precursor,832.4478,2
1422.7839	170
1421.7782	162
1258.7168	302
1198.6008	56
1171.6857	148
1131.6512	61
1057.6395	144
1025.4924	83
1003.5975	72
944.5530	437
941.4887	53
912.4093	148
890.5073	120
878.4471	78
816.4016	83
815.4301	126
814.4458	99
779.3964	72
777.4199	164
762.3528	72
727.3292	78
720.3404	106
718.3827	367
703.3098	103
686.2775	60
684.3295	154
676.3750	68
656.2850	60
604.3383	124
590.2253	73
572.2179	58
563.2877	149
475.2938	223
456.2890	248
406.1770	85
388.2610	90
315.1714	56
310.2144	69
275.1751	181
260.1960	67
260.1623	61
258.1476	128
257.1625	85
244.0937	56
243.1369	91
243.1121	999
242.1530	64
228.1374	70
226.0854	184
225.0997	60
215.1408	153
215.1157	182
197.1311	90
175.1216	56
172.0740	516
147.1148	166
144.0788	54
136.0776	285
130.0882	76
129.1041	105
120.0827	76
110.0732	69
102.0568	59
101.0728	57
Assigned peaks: 147.1148: y1 +K, 275.1751: y2 +Q, 388.2610: y3 +I, 475.2938: y4 +S, 604.3383: y5 +E, 718.3827: y6 +N, 944.5530: y8 +LL, 1057.6395: y9 +L, 1171.6857: y10 +N, 1258.7168: y11 +S, 1421.7782: y12 +Y, 172.0740: b2 +NG, 243.1121: b3 +A, 406.1770: b4 +Y, 720.3404: b7 +SNL, 129.1041: y1-H2O, 130.0882: y1-NH3, 257.1625: y2-H2O, 258.1476: y2-NH3, 814.4458: y7-NH3, 225.0997: b3-H2O, 226.0854: b3-NH3, 590.2253: b6-NH3, 703.3098: b7-NH3, 816.4016: b8-NH3, 144.0788: a2, 215.1157: a3, 228.1374: int(NL), 242.1530: int(IQ), 244.0937: int(NE), 315.1714: int(SNL), 101.0728: Q immonium, 102.0568: E immonium, 136.0776: Y immonium, 1422.7839: y12 iso1
Sequence: NGAYSNLLLNESIQK
Reliability: high
Mods: none | Chemical formula: C72H118N20O25 | Measured neutral mass: 1662.881 Da | Order taken from the database: N1-G2
Likely co-fragmented peptide: HFNQEAGQLENVQLITISNNTK (3+), giving 563.2877: y5, 656.2850: b5, 676.3750: y6, 727.3292: b6, 777.4199: y7, 890.5073: y8, 912.4093: b8, 1003.5975: y9, 1025.4924: b9, 1131.6512: y10

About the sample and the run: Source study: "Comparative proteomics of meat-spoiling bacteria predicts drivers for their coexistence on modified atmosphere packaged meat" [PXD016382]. Digestion was done with trypsin. Fragmentation by HCD; spectra measured on Q Exactive HF-X.